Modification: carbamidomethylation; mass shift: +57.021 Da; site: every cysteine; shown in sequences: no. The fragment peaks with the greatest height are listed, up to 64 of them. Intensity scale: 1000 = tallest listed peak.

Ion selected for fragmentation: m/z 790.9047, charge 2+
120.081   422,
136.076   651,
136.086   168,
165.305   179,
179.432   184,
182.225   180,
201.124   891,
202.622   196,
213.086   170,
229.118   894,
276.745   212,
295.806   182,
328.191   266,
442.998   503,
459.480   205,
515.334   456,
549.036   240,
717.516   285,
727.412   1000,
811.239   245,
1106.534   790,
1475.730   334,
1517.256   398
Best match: EVVFSYEPDAVLGR
Chance of being right: 90%
Chemical formula: C72H109N17O23
Monoisotopic mass: 1579.7882 Da
Error: +4.2 ppm
Matched intensity: 61%
Protein match: Fe/B12 periplasmic-binding domain-containing protein (HMPREF9195_02065, A0AA87NKJ2)
Residues: 101-114
Residues whose order the peaks leave open: E1-V2, S5-E7, P8-D9, A10-R14
Fragment assignments:
imm. F	120.081
imm. Y	136.076
a2	201.124
internal PD	213.086
b2	229.118
b3	328.191
y5	515.334
y7	727.412
y10	1106.534

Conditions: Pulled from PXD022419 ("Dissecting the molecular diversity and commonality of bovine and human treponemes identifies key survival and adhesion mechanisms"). Sample conditions: material: cell pellet. Digestion was done with trypsin. The peptides were measured on Q Exactive.